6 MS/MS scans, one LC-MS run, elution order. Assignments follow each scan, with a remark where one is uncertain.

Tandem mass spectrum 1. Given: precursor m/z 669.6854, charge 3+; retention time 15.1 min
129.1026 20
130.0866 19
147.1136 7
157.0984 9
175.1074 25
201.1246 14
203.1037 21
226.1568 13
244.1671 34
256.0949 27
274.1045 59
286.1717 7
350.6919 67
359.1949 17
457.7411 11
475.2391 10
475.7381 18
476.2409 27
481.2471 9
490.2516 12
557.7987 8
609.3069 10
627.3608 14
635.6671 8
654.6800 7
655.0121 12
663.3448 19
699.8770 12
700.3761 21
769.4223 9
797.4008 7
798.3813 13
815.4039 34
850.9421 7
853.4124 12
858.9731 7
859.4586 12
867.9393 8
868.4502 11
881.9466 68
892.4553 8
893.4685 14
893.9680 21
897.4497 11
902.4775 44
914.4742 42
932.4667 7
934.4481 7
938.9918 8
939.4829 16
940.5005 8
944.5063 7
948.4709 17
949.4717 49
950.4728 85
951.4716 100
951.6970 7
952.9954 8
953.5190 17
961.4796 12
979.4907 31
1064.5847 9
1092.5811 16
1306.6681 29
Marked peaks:
129.1026	y1-H2O
130.0866	y1-NH3
147.1136	y1
175.1074	a2
201.1246	internal SI
203.1037	b2
226.1568	y2-H2O
244.1671	y2
286.1717	y5++
350.6919	y6++
457.7411	y8++
481.2471	b9-H2O++
490.2516	b9++
557.7987	y10++
609.3069	b5
635.6671	y17+++
663.3448	prec-H2O+++
700.3761	y6
797.4008	y7-H2O
798.3813	y7-NH3
815.4039	y7
881.9466	b16++
892.4553	b8
893.4685	y16-H2O++
893.9680	y16-NH3++
897.4497	y8-NH3
902.4775	y16++
914.4742	y8
952.9954	y17++
961.4796	b9-H2O
979.4907	b9
1064.5847	a10
1092.5811	b10
1306.6681	b12
Top candidate: TTSYRPSVSIVDERGNPK as its M+1 isotope (secure, 99%)
Calculated mass: 2005.0229 Da
Matched intensity: 53%
Protein match: DNA-directed RNA polymerase subunit beta' (rpoC, A0A4P6HIE3)
Protein positions: 1061-1078
Measured neutral mass: 2006.034 Da (M+1 peak)

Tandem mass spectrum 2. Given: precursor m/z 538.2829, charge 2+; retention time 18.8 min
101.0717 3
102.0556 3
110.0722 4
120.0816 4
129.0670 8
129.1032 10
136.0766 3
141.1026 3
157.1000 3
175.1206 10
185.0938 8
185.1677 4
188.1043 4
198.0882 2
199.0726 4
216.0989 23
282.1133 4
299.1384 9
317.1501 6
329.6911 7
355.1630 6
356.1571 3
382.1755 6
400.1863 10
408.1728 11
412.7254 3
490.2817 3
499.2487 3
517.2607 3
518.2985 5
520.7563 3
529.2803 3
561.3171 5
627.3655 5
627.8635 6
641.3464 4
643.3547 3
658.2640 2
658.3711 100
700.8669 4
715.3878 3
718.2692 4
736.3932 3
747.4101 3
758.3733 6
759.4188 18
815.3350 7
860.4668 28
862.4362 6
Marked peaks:
175.1206	y1
188.1043	a2
198.0882	b2-H2O
199.0726	b2-NH3
216.0989	b2
299.1384	b3-H2O
317.1501	b3
329.6911	y5++
400.1863	b4-H2O
490.2817	y3
529.2803	prec-H2O++
561.3171	y4
641.3464	y5-NH3
658.3711	y5
759.4188	y6
860.4668	y7
Top candidate: TNTTPALW[+15.9949]R (favoured, 75%)
Measured neutral mass: 1074.551 Da

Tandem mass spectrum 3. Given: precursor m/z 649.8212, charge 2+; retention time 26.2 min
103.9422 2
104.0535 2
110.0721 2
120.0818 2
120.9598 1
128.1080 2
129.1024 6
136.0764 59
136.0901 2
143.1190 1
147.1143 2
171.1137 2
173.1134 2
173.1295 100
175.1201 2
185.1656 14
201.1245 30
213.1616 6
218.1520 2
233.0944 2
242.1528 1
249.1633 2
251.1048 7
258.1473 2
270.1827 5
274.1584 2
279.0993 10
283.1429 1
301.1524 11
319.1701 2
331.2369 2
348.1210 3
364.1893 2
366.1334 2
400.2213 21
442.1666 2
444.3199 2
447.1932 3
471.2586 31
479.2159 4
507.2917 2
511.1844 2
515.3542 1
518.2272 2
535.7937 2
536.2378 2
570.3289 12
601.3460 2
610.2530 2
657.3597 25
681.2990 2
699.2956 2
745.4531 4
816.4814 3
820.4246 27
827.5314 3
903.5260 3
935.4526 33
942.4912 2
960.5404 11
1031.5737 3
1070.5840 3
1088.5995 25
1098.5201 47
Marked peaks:
129.1024	y1-H2O
136.0764	imm Y
143.1190	internal VA-CO
147.1143	y1
171.1137	internal VA
173.1295	a2
201.1245	b2
233.0944	internal YS-H2O
251.1048	internal YS
258.1473	internal SVA
270.1827	internal VAV
279.0993	internal YD
283.1429	y3-H2O
301.1524	y3
348.1210	internal DYS-H2O
364.1893	b3
366.1334	internal DYS
400.2213	y4
442.1666	internal YDY
471.2586	y5
479.2159	b4
570.3289	y6
657.3597	y7
820.4246	y8
935.4526	y9
1098.5201	y10
Top candidate: SLYDYSVAVN[-17.0265]GK (favoured, 75%)
Measured neutral mass: 1297.628 Da

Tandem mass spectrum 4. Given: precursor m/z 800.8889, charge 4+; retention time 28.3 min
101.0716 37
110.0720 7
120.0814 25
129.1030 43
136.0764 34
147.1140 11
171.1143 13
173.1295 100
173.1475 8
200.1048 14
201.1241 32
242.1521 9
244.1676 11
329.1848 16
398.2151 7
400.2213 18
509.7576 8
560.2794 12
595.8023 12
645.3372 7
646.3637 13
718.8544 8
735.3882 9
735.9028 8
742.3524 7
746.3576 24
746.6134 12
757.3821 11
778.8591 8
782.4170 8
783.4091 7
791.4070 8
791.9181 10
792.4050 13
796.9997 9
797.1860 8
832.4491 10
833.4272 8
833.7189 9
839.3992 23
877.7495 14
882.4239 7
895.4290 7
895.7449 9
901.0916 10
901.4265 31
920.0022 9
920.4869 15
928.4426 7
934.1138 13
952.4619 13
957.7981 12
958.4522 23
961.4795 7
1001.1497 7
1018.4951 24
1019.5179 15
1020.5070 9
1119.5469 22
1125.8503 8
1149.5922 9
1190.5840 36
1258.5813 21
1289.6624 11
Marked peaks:
101.0716	imm Q
110.0720	imm H
120.0814	imm F
129.1030	y1-H2O
136.0764	imm Y
147.1140	y1
171.1143	internal AV
173.1295	a2
200.1048	internal QA
201.1241	b2
242.1521	internal LQ
329.1848	b3
400.2213	b4
509.7576	y9++
560.2794	y10++
595.8023	y11++
645.3372	y12++
646.3637	y5
718.8544	y13++
791.4070	y14-H2O++
832.4491	y7
839.3992	y21+++
882.4239	b15++
901.0916	y23+++
901.4265	y23+++ M+1
934.1138	y24+++
957.7981	y25+++
961.4795	y8
1018.4951	y9
1119.5469	y10
1190.5840	y11
1258.5813	y21++
1289.6624	y12
Top candidate: SLQAVANPENHEFYYFVATGEGEHKFSK as its M+1 isotope (probable, 85%)
Calculated mass: 3198.5047 Da
Matched intensity: 67%
Protein match: Endolytic murein transglycosylase (mltG, A0A4V0YQL3)
Protein positions: 292-319
Measured neutral mass: 3199.526 Da (M+1 peak)

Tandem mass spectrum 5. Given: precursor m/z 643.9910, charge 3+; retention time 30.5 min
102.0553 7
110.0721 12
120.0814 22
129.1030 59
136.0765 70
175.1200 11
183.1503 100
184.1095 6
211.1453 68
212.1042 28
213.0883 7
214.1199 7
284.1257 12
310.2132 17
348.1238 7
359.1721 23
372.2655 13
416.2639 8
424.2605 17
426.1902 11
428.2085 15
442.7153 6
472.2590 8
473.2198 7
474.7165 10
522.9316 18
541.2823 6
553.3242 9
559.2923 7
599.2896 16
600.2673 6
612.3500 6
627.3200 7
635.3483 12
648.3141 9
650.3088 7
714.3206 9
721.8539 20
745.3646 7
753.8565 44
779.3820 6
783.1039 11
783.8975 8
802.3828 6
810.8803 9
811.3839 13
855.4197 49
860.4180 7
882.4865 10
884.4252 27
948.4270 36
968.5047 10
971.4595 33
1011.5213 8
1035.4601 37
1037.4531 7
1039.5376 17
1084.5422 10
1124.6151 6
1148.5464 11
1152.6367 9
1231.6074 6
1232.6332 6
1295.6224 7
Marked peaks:
110.0721	imm H
120.0814	imm F
175.1200	y1
183.1503	a2
184.1095	internal NP-CO
211.1453	b2
212.1042	internal NP
214.1199	internal VN
310.2132	b3
359.1721	internal PNF
424.2605	b4
426.1902	y6++
442.7153	y7-CH4SO++
472.2590	internal PNFI
473.2198	internal NPNF
474.7165	y7++
559.2923	internal PNFIS
600.2673	y4
635.3483	b6
648.3141	y10++
650.3088	y5-CH4SO
714.3206	y5
753.8565	y12++
810.8803	y13++
811.3839	y13++ M+1
860.4180	y14++
884.4252	y7-CH4SO
948.4270	y7
971.4595	y8-CH4SO
1035.4601	y8
1084.5422	y9-CH4SO
1148.5464	y9
1231.6074	y10-CH4SO
1295.6224	y10
Top candidate: PIVNPNFISPHNFM[+15.9949]MR (uncertain, 50%); else PIVNPNFISPHNFMM[+15.9949]R (uncertain, 50%)
Positional isomers that this scan does not fully resolve.
Protein match: Adenylyl-sulfate reductase subunit alpha (aprA, A0A4P6HRV0)
Protein positions: 528-543
Measured neutral mass: 1928.951 Da

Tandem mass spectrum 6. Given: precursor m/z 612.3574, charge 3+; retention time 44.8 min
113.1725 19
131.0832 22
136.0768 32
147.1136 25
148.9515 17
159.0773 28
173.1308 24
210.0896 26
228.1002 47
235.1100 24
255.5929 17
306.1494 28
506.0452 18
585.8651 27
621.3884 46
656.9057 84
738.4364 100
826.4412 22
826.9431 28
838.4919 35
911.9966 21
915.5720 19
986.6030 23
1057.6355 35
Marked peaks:
131.0832	a2
136.0768	imm Y
147.1136	y1
159.0773	b2
228.1002	b3-H2O
235.1100	internal YA
585.8651	y11++
621.3884	y12++
656.9057	y13++
738.4364	y14++
838.4919	y16++
915.5720	y8
986.6030	y9
1057.6355	y10
Top candidate: GTSLYAALAAIDRLTAVK as its M+1 isotope (secure, 99%)
Calculated mass: 1833.0360 Da
Matched intensity: 71%
Protein match: Radical SAM protein (C3Y92_01440, A0A4P6HFZ2)
Protein positions: 127-144
Measured neutral mass: 1834.050 Da (M+1 peak)

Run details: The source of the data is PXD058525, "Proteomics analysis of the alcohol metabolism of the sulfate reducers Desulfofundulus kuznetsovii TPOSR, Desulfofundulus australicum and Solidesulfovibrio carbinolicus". Conditions of this sample: material: cells; genotype: wild type; treatment: electron donor: ethanol; dose: 20 mM; medium: sulfate basal medium with cobalt and vitamin B12; time: mid-exponential phase. Digested with trypsin. Note that the data were acquired on Orbitrap Exploris 480 with HCD fragmentation.